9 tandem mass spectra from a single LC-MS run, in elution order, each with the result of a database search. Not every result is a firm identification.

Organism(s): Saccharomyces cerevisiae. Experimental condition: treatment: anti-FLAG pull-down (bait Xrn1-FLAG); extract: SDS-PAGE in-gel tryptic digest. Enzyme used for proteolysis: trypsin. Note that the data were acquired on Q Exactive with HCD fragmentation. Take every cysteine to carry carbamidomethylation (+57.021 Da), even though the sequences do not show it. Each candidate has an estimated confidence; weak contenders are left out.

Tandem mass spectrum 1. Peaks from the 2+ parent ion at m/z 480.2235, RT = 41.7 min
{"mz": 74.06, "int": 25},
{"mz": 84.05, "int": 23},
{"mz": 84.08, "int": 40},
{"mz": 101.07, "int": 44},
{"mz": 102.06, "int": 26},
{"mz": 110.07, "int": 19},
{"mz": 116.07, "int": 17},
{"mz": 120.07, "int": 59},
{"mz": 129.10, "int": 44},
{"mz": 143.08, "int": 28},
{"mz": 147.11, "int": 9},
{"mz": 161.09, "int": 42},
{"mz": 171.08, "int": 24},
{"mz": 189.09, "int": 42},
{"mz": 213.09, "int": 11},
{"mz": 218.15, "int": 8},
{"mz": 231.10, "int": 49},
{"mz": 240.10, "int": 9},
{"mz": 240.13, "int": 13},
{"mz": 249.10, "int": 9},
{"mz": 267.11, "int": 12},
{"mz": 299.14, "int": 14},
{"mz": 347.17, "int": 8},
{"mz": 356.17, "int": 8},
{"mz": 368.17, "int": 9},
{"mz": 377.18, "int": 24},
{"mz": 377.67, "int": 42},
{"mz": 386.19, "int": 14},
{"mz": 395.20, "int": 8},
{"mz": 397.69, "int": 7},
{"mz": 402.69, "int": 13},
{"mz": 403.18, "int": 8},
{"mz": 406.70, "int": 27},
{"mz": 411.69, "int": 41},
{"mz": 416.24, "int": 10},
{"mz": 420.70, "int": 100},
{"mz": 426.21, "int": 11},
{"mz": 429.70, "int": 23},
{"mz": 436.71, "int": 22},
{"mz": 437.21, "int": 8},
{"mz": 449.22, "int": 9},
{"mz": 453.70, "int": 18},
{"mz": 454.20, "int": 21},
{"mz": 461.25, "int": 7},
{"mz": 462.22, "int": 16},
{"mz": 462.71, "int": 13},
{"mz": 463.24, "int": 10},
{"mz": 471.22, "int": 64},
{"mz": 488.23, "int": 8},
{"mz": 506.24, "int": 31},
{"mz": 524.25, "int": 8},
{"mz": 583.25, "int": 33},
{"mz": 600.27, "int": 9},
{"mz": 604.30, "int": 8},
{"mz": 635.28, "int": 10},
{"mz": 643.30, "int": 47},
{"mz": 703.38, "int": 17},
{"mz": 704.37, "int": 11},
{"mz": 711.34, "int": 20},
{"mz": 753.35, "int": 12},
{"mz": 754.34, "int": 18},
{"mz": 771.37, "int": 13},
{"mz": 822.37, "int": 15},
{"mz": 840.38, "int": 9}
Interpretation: STQHEKET, 99%
Calculated monoisotopic mass: 958.4356 Da
Mass error: -3.3 ppm
Share of listed intensity explained: 72%
Protein: Plasma membrane ATPase 1 (PMA1, P05030)
Stretches of unproven order: none
What each peak is:
120.07	y1
506.24	y4
643.30	y5
771.37	y6
386.19	y6(2+)
436.71	y7(2+)
189.09	b2
454.20	b4
583.25	b5
711.34	b6
356.17	b6(2+)
840.38	b7
420.70	b7(2+)
102.06	y1-H2O
231.10	y2-H2O
488.23	y4-H2O
753.35	y6-H2O
754.34	y6-NH3
377.18	y6-H2O(2+)
377.67	y6-NH3(2+)
171.08	b2-H2O
299.14	b3-H2O
347.17	b6-H2O(2+)
822.37	b7-H2O
411.69	b7-H2O(2+)
161.09	a2
426.21	a4
471.22	precursor-H2O(2+)
267.11	int HE
395.20	int HEK
524.25	int HEKE
74.06	immonium T
84.05	immonium E-H2O
84.08	immonium K-NH3
101.07	immonium Q
110.07	immonium H

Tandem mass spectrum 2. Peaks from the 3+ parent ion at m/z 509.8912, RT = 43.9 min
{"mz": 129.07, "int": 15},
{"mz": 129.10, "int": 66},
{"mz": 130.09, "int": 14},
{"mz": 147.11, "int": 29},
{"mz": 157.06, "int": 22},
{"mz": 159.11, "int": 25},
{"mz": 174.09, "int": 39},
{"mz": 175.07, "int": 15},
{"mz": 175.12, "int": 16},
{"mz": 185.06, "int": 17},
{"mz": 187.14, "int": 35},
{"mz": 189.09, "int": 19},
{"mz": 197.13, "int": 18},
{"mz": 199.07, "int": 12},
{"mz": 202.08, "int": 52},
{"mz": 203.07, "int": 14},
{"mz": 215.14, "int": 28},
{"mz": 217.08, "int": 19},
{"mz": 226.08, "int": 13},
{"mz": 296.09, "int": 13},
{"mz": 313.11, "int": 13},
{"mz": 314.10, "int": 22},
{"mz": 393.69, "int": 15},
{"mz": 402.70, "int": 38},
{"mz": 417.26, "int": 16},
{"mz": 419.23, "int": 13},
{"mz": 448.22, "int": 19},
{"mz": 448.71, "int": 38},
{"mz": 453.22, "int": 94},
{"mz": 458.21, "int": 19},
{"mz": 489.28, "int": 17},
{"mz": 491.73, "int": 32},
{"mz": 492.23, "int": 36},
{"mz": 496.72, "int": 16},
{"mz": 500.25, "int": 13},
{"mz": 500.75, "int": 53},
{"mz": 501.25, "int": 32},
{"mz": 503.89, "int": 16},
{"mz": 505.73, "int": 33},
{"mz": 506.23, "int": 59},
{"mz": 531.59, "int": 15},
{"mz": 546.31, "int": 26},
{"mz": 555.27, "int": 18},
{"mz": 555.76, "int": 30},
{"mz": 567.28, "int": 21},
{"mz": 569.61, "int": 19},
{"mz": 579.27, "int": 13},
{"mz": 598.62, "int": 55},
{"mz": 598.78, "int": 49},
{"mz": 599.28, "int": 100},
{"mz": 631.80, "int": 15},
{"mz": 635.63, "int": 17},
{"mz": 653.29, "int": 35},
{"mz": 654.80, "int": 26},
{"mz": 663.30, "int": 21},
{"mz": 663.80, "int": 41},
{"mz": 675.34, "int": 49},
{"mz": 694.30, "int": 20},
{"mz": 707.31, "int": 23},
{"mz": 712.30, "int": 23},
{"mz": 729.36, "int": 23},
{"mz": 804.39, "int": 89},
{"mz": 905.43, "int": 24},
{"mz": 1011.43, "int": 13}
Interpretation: NSESVDN[+0.9840]KSM[+15.9949]GSQK, 90%
Calculated monoisotopic mass: 1526.6519 Da
Mass error: -0.1 ppm
Share of listed intensity explained: 37%
Protein: 5'-3' exoribonuclease 1 (XRN1, P22147)
Stretches of unproven order: N7-K8, S9-M10, G11-Q13
What each peak is:
147.11	y1
419.23	y4
653.29	y6
448.71	y8(2+)
1011.43	y9
506.23	y9(2+)
555.76	y10(2+)
599.28	y11(2+)
663.80	y12(2+)
707.31	y13(2+)
202.08	b2
129.10	y1-H2O
130.09	y1-NH3
567.28	y11-CH4SO(2+)
631.80	y12-CH4SO(2+)
654.80	y12-H2O(2+)
185.06	b2-NH3
313.11	b3-H2O
314.10	b3-NH3
174.09	a2
503.89	precursor-H2O(3+)

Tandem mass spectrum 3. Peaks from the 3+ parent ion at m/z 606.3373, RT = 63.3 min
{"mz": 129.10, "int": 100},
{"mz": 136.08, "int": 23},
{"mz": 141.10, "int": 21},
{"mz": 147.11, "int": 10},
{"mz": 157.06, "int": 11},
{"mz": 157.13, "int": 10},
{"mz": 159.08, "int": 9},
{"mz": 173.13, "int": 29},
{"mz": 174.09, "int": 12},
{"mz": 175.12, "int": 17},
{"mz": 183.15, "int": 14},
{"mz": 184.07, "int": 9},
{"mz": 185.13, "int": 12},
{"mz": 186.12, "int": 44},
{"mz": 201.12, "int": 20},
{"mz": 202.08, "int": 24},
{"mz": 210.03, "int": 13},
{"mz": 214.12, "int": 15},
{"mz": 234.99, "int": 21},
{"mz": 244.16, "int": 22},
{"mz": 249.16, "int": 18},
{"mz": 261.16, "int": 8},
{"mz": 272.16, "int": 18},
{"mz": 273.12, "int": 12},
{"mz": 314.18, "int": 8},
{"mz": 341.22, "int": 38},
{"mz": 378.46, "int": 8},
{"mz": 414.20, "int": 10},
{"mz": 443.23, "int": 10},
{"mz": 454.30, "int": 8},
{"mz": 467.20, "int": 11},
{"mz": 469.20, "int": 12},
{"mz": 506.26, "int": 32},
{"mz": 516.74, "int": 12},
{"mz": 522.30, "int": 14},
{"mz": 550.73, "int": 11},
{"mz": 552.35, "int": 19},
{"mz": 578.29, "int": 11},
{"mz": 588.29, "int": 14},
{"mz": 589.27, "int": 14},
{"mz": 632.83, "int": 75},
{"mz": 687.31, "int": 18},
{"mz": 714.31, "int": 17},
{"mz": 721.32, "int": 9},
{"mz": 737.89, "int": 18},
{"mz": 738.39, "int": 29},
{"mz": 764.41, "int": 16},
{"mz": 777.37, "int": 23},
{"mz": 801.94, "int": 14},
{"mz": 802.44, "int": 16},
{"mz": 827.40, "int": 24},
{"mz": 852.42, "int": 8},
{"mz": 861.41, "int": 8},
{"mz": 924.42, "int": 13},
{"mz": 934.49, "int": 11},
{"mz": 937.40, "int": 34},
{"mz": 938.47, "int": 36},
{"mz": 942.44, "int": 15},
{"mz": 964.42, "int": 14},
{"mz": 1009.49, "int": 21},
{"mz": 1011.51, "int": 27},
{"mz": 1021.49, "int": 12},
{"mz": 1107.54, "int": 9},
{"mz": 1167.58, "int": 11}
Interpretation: NVKPLPPKEDDELPPK via the M+1 peak, 99%
Calculated monoisotopic mass: 1814.9778 Da
Share of listed intensity explained: 36%
Protein: RNA cytidine acetyltransferase (KRE33, P53914)
Stretches of unproven order: N1-V2, P4-L5, P7-K8, E9-E12
What each peak is:
147.11	y1
244.16	y2
341.22	y3
454.30	y4
942.44	y8
1167.58	y10
632.83	y11(2+)
737.89	y13(2+)
801.94	y14(2+)
214.12	b2
552.35	b5
738.39	b13(2+)
129.10	y1-H2O
186.12	a2
802.44	y14(2+) iso1

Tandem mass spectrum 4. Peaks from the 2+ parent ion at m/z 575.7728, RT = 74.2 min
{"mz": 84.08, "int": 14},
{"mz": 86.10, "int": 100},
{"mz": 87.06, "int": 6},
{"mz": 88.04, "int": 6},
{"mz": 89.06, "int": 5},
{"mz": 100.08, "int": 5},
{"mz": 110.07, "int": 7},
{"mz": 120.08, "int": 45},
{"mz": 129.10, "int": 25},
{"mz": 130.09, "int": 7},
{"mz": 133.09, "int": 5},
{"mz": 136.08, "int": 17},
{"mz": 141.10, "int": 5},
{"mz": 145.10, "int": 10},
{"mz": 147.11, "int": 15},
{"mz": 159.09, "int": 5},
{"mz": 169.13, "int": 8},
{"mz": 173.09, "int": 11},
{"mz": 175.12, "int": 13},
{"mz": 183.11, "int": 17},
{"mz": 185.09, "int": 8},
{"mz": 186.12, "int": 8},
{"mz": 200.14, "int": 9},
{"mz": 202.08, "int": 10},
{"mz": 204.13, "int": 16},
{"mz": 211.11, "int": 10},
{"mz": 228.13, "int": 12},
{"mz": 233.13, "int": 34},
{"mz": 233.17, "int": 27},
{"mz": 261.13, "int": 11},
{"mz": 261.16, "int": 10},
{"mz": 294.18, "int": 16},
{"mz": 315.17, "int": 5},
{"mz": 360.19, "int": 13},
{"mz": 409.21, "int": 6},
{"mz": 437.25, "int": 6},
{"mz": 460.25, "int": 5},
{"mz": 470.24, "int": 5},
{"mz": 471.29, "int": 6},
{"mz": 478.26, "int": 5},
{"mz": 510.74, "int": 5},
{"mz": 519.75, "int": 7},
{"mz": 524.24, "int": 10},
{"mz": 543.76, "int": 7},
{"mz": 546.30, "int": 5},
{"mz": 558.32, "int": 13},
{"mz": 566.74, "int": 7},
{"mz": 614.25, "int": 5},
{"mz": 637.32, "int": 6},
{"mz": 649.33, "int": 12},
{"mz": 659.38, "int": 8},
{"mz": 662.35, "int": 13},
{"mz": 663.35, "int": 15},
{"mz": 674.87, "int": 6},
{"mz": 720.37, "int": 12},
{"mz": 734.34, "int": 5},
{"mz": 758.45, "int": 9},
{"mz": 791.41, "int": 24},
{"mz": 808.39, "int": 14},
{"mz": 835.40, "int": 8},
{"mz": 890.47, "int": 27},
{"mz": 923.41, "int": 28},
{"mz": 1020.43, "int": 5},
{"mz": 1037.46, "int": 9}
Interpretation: LNN[+0.9840]GNLDDFK, 99%
Calculated monoisotopic mass: 1149.5302 Da
Mass error: +0.7 ppm
Share of listed intensity explained: 44%
Protein: Nucleolar pre-ribosomal-associated protein 2 (URB2, P47108)
Stretches of unproven order: G4-N5
What each peak is:
147.11	y1
294.18	y2
409.21	y3
524.24	y4
637.32	y5
808.39	y7
923.41	y8
1037.46	y9
228.13	b2
129.10	y1-H2O
130.09	y1-NH3
734.34	y6-NH3
1020.43	y9-NH3
211.11	b2-NH3
200.14	a2
315.17	a3
84.08	immonium K-NH3
86.10	immonium L/I
87.06	immonium N
88.04	immonium D
120.08	immonium F

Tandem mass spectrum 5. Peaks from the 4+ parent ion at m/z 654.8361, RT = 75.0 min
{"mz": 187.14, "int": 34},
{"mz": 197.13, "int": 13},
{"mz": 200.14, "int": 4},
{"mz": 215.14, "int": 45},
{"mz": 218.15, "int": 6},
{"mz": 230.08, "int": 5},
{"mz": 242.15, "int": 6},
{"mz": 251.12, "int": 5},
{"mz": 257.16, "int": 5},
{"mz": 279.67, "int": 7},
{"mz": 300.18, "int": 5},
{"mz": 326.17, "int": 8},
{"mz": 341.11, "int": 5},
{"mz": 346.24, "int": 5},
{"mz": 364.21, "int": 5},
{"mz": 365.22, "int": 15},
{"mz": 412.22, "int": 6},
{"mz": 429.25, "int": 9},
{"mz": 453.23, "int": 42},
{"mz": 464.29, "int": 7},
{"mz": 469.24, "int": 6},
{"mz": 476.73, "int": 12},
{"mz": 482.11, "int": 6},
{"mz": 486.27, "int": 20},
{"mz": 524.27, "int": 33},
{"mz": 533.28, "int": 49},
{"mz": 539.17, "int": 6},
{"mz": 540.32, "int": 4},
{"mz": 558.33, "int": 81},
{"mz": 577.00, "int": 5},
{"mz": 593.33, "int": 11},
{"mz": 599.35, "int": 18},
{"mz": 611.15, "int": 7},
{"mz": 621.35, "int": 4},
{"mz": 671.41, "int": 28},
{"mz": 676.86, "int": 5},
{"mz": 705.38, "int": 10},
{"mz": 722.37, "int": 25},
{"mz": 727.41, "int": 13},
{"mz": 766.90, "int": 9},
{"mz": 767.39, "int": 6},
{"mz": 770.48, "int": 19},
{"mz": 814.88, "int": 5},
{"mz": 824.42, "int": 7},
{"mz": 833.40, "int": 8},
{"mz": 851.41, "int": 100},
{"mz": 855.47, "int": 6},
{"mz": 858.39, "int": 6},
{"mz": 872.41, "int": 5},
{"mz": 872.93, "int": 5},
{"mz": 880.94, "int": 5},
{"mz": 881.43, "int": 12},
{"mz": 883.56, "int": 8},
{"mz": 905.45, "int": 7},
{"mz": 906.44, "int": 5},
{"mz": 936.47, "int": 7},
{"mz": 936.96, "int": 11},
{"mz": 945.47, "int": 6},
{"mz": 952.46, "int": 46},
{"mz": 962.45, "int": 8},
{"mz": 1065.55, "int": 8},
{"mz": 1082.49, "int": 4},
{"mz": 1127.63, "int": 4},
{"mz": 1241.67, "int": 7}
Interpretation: KQTQLQQNN[+0.9840]YQNDELVIPDAKK, 50%; KQTQLQQNNYQ[+0.9840]NDELVIPDAKK, 30%; KQTQLQQN[+0.9840]NYQNDELVIPDAKK, 5%; KQTQLQQNNYQN[+0.9840]DELVIPDAKK, 5%
Protein: Enhancer of mRNA-decapping protein 3 (EDC3, P39998)
What each peak is for the first candidate:
346.24	y3
558.33	y5
279.67	y5(2+)
671.41	y6
770.48	y7
883.56	y8
1127.63	y10
1241.67	y11
621.35	y11(2+)
766.90	y13(2+)
824.42	y14(2+)
881.43	y15(2+)
945.47	y16(2+)
257.16	b2
486.27	b4
599.35	b5
300.18	b5(2+)
727.41	b6
364.21	b6(2+)
855.47	b7
540.32	y5-H2O
676.86	y12-NH3(2+)
872.93	y15-NH3(2+)
936.47	y16-H2O(2+)
936.96	y16-NH3(2+)
469.24	b4-NH3
858.39	b14-H2O(2+)
326.17	int IPD
412.22	int PDAK

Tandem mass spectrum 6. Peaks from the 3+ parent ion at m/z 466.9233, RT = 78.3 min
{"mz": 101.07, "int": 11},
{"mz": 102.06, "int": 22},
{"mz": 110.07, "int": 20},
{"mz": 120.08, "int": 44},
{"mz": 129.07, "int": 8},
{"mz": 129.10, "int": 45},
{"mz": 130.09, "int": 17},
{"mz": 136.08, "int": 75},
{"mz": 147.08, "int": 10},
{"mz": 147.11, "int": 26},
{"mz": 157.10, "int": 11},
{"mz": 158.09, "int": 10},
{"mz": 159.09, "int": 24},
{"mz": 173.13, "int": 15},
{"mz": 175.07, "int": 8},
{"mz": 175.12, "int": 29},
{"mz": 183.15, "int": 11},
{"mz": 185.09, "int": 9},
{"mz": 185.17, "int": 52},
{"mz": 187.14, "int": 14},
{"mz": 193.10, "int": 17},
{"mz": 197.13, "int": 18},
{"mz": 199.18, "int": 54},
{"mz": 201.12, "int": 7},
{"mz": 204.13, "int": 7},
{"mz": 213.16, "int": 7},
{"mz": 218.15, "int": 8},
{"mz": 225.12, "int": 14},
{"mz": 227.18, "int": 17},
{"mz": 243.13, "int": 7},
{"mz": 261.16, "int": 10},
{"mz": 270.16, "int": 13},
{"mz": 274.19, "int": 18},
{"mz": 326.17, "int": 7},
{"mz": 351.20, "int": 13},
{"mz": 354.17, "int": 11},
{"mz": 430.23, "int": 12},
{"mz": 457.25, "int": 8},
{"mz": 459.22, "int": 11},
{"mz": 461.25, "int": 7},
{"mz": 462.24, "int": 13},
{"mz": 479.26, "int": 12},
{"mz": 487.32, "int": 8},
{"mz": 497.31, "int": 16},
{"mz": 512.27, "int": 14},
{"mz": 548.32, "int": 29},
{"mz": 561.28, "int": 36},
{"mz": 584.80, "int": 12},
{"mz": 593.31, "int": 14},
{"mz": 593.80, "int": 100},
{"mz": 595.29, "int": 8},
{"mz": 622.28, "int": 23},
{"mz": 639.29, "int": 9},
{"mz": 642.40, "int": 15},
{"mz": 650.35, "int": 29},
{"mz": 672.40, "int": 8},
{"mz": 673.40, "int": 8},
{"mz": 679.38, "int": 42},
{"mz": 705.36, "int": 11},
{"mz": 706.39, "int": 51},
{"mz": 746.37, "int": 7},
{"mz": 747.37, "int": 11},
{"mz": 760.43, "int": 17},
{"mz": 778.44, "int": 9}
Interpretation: VIYTRW[+31.9898]PYLR, 85%
Calculated monoisotopic mass: 1397.7456 Da
Mass error: +1.8 ppm
Share of listed intensity explained: 32%
Protein: 5'-3' exoribonuclease 1 (XRN1, P22147)
Stretches of unproven order: T4-W6, P7-L9
What each peak is:
175.12	y1
548.32	y4
512.27	y7(2+)
593.80	y8(2+)
650.35	y9(2+)
213.16	b2
158.09	y1-NH3
584.80	y8-H2O(2+)
185.17	a2
461.25	precursor-NH3(3+)
639.29	int YTRW[+31.9898]
136.08	immonium Y
159.09	immonium W

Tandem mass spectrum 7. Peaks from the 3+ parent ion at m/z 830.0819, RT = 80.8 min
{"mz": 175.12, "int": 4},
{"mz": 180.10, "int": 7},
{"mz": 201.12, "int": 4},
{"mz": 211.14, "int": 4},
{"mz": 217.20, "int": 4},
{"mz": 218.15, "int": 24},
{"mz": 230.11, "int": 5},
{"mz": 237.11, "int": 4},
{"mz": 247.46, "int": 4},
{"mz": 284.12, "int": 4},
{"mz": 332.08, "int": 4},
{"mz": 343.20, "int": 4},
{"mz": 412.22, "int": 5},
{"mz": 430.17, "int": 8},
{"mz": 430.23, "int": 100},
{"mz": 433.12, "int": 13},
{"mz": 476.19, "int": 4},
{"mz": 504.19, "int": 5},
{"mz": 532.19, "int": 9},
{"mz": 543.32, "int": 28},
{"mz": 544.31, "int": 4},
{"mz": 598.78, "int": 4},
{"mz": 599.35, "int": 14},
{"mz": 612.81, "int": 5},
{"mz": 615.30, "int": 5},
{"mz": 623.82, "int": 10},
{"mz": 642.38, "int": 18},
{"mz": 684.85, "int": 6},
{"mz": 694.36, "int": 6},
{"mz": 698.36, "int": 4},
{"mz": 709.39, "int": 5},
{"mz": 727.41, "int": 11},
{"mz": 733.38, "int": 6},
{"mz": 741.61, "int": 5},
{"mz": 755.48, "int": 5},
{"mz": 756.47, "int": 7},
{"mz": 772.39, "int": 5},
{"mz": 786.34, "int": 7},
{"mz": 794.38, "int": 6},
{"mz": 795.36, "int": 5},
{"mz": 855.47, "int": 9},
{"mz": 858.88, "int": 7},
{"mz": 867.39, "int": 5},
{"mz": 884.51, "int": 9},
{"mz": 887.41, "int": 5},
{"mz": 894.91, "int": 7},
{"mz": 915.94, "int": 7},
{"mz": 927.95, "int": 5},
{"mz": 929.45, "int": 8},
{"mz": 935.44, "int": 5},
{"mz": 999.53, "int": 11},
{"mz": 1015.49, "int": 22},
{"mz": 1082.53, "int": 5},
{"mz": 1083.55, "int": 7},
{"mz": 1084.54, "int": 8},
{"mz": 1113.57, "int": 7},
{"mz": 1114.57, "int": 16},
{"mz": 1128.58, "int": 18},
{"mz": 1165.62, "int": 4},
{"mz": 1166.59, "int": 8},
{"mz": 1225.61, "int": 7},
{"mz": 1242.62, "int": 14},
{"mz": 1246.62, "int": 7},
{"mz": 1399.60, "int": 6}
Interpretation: KQTQLQQNNYQN[+0.9840]DELVIPDAK, 95%
Calculated monoisotopic mass: 2487.2241 Da
Mass error: -0.1 ppm
Share of listed intensity explained: 60%
Protein: Enhancer of mRNA-decapping protein 3 (EDC3, P39998)
Stretches of unproven order: K1-L5, P18-D19, A20-K21
What each peak is:
218.15	y2
430.23	y4
543.32	y5
642.38	y6
755.48	y7
884.51	y8
999.53	y9
1114.57	y10
1242.62	y11
599.35	b5
727.41	b6
855.47	b7
1083.55	b9
1246.62	b10
623.82	b10(2+)
867.39	b14(2+)
201.12	y2-NH3
412.22	y4-H2O
1225.61	y11-NH3
612.81	y11-H2O(2+)
709.39	b6-H2O
615.30	b10-NH3(2+)
858.88	b14-NH3(2+)
211.14	int IP
230.11	int QT
284.12	int PDA
343.20	int TQL
1084.54	b9 iso1

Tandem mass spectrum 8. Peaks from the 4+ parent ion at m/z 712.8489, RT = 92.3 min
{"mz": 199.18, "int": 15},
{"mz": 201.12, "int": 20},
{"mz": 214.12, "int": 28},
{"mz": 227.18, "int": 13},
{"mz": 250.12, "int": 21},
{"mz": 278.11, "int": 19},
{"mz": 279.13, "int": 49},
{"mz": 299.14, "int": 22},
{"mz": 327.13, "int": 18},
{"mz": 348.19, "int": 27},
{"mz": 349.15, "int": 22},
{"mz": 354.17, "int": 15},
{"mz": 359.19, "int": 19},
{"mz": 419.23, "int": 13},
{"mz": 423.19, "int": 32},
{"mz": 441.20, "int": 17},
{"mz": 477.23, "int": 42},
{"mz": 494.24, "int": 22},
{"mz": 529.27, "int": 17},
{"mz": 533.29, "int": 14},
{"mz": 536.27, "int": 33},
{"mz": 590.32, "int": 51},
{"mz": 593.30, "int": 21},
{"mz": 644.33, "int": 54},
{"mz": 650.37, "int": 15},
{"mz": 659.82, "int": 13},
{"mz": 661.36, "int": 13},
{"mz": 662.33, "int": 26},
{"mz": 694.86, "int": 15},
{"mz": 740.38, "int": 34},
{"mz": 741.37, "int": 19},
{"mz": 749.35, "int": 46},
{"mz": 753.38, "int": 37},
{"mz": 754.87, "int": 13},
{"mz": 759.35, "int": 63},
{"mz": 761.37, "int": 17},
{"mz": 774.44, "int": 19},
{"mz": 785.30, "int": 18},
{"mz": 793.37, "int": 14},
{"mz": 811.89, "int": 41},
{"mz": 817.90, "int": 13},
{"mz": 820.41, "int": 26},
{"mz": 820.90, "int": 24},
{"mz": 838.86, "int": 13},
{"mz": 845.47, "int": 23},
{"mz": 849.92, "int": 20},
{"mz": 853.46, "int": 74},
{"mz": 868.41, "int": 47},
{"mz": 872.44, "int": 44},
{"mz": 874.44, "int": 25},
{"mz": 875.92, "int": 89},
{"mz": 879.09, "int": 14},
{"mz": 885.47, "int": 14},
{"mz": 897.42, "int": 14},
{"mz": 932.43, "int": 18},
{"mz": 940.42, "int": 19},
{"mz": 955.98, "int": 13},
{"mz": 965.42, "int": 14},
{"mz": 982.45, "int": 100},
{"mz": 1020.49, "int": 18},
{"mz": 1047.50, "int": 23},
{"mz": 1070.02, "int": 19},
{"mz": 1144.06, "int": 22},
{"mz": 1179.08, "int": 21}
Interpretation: AGVHEVFLICSSHANQINDYIENSK via the M+3 peak, 99%
Calculated monoisotopic mass: 2844.3501 Da
Share of listed intensity explained: 37%
Protein: Translation initiation factor eIF2B subunit epsilon (GCD6, P32501)
Stretches of unproven order: A1-E5, C10-A14, N23-K25
What each peak is:
348.19	y3
477.23	y4
590.32	y5
753.38	y6
868.41	y7
982.45	y8
940.42	y16(2+)
494.24	b5
593.30	b6
740.38	b7
853.46	b8
754.87	b14(2+)
811.89	b15(2+)
875.92	b16(2+)
965.42	y8-NH3

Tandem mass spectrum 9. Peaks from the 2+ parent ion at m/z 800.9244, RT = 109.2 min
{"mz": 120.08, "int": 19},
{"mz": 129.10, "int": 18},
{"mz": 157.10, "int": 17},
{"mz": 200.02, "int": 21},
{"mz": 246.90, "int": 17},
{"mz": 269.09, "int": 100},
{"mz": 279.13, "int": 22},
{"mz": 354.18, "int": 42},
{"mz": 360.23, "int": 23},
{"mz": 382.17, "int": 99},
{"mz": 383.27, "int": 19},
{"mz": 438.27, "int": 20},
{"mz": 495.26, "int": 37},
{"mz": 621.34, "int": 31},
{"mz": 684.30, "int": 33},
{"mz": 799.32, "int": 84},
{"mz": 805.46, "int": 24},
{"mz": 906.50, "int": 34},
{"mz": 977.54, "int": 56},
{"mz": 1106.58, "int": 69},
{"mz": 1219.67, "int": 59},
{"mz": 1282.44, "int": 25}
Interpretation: N[-17.0265]NGLIEATAIEAVFR, 35%; NN[-17.0265]GLIEATAIEAVFR, 35%
What each peak is for the first candidate:
621.34	y5
805.46	y7
906.50	y8
977.54	y9
1106.58	y10
1219.67	y11
269.09	b3
382.17	b4
495.26	b5
354.18	a4
120.08	immonium F